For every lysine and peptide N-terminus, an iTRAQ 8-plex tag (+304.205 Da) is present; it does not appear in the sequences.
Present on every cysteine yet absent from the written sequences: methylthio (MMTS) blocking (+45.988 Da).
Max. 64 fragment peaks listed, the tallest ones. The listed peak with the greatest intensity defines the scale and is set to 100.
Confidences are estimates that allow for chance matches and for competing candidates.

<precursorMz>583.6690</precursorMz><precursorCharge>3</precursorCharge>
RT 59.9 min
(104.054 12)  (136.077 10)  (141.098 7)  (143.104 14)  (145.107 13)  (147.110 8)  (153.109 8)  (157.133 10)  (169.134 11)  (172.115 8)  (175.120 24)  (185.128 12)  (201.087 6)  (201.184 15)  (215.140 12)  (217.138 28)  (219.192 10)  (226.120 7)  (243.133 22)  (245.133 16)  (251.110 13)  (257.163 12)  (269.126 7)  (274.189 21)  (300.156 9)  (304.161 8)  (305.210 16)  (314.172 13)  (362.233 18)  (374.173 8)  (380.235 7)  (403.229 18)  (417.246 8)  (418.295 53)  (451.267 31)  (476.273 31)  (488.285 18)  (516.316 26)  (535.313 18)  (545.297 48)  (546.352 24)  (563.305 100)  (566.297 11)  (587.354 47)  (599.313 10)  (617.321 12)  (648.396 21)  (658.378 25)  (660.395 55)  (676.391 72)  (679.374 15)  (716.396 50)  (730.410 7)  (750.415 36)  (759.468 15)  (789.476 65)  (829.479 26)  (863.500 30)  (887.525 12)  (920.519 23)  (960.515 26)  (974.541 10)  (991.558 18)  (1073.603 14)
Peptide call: GNSIIMLEALERV
ID confidence: very high
Molecular formula: C69[13C]7H133N20[15N]O23S
Theoretical neutral mass: 1747.9809 Da
Precursor mass error: +2.4 ppm
Bond coverage: 11 of 12
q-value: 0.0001
Measured neutral mass: 1747.985 Da
Fragment assignments:
- 104.05: imm. M
- 157.13: int. AL-CO
- 185.13: int. AL
- 201.09: int. EA
- 215.14: int. LE-CO
- 217.14: int. IM-CO
- 243.13: int. LE
- 245.13: int. IM
- 257.16: y2-NH3
- 274.19: y2
- 305.21: intact tag
- 314.17: int. LEA
- 362.23: b1
- 374.17: int. MLE
- 403.23: y3
- 476.27: b2
- 516.32: y4
- 535.31: a3
- 545.30: b3-H2O
- 563.31: b3
- 587.35: y5
- 648.40: a4
- 658.38: b4-H2O
- 676.39: b4
- 716.40: y6
- 789.48: b5
- 829.48: y7
- 920.52: b6
- 960.52: y8
- 1073.60: y9
Likely also present: LQNVQIALDYLR/3 at m/z 584.01, with y1 175.12, y3 451.27, b2 546.35, y4 566.30, b3 660.40, y5 679.37, y6 750.42, b4 759.47, y7 863.50, b5 887.53, y8 991.56

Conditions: Origin (species): Homo sapiens. Digestion enzyme: trypsin. Which instrument? TripleTOF 5600.